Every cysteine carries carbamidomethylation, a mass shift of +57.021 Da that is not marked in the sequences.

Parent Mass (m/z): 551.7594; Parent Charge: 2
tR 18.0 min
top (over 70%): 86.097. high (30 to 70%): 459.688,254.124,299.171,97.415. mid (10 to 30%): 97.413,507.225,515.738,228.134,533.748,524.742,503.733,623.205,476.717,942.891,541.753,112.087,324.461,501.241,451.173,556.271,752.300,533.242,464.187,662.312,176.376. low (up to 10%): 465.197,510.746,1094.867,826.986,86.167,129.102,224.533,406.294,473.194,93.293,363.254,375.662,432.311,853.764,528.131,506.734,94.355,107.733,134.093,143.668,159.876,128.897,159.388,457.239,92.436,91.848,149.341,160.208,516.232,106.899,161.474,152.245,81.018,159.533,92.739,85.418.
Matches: unidentified

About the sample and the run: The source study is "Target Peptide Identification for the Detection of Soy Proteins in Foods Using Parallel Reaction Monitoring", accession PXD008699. The analysed material came from Glycine max. The study sought target peptides for detecting soy protein in foods such as a cookie matrix using parallel reaction monitoring. Soy ingredients were extracted and digested and analysed by data-dependent discovery LC-MS/MS to find candidate peptides. Conditions of this sample: material: seed (soy ingredient); extract: Tris-HCl urea DTT PVPP buffer, tryptic digest. The sample was digested using trypsin. Setup: Q Exactive, HCD.